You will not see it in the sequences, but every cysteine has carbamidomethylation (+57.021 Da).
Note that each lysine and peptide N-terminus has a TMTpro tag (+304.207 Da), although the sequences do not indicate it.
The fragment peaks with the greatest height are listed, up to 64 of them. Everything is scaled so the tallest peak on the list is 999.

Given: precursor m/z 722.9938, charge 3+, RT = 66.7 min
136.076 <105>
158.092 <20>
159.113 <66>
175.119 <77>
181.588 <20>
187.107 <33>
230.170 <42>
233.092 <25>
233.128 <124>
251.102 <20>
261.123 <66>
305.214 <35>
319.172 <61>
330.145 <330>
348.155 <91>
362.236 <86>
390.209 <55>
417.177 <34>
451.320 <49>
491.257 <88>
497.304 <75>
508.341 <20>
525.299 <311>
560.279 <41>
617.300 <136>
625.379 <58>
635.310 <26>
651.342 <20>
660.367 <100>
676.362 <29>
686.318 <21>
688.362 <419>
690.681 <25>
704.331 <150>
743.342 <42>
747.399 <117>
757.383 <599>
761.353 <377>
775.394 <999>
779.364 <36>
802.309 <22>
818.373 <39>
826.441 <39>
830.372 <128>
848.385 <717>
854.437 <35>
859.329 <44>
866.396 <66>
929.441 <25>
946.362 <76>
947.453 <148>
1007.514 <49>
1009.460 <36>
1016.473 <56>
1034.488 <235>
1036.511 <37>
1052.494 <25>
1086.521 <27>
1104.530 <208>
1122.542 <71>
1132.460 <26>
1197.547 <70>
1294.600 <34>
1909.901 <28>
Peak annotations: 775.394 b4; 848.385 y10-H3PO4; 757.383 b4-H2O; 688.362 b3; 761.353 y9-H3PO4; 330.145 YSP-H2O internal; 525.299 b2; 1034.488 y12-H3PO4; 1104.530 b7-H2O; 704.331 y8-H3PO4; 947.453 y11-H3PO4; 617.300 y7-H3PO4; 233.128 PY-CO internal; 747.399 a4; 136.076 Y immonium; 660.367 a3; 348.155 YSP internal; 491.257 y5; 362.236 b1; 175.119 y1; 946.362 y10; 497.304 a2; 1122.542 b7; 1197.547 y13-H3PO4; 261.123 PY internal; 159.113 SV-CO internal; 319.172 y3; 390.209 y4; 859.329 y9; 560.279 y6-H3PO4; 305.214 intact tag; 854.437 b5-H2O; 1294.600 y14-H3PO4; 187.107 SV internal; 1132.460 y12; 233.092 YS-H2O internal; 802.309 y8; 251.102 YS internal; 158.092 y1-NH3
First choice: GYYSPYSVSGSGS(+79.97)TAGSR
Match confidence: likely
Lower-ranked matches: GYYSPYSVSGS(+79.97)GSTAGSR - long shot
The peaks do not settle the modification site.
Source protein: Plectin (Plec, Q9QXS1)

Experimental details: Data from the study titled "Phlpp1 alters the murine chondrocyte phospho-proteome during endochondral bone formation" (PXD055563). Taxon: Mus musculus. Experimental condition: material: chondrocytes; extract: phosphopeptide enriched (Fe-NTA); fraction: 10. Protein cleavage by trypsin. The experiment used Orbitrap Fusion Lumos as its mass spectrometer.